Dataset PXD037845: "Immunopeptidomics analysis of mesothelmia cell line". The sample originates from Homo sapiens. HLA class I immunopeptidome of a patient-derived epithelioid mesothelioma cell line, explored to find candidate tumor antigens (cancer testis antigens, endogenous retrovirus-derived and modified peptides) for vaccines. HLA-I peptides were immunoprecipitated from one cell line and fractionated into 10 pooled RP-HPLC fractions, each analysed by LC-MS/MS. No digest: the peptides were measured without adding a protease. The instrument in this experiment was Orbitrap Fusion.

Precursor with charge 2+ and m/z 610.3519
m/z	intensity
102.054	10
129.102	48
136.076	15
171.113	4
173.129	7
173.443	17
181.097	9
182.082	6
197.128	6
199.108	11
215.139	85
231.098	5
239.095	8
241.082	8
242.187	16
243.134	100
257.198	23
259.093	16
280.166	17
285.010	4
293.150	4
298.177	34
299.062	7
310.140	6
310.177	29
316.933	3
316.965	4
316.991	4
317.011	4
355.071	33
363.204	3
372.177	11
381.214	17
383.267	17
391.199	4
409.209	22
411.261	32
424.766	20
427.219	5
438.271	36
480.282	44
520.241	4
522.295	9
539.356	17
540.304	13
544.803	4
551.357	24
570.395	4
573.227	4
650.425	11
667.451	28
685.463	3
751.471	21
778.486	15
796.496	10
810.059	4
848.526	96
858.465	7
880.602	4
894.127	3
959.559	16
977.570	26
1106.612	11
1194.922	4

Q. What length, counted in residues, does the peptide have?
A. Number of residues: 10.

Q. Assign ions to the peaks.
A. y1 = 182.082 | y2 = 310.177 | y3 = 438.271 | y4 = 551.357 | y5 = 650.425 | y6 = 751.471 | y7 = 848.526 | y7(2+) = 424.766 | y8 = 977.570 | y9 = 1106.612 | b2 = 243.134 | b3 = 372.177 | y2-17 = 293.150 | y8-18 = 959.559 | y8-18(2+) = 480.282 | y9-18(2+) = 544.803 | a2 = 215.139 | internal PT-28 = 171.113 | internal PT-18 = 181.097 | internal PT = 199.108 | internal EE-28 = 231.098 | internal EE-18 = 241.082 | internal IK = 242.187 | internal KK = 257.198 | internal EE = 259.093 | internal PTV-18 = 280.166 | internal PTV = 298.177 | internal PTVI = 411.261 | internal EPTV = 427.219 | internal PTVIK = 539.356 | internal PTVIKK = 667.451 | imm(E) = 102.054 | imm(Y) = 136.076

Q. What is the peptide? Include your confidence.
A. LEEPTVIKKY
Conf.: secure

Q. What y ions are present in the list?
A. y1, y2, y3, y4, y5, y6, y7, y8 and y9.

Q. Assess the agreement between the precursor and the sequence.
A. Compared with the calculated m/z (610.3503), the error amounts to +2.7 ppm.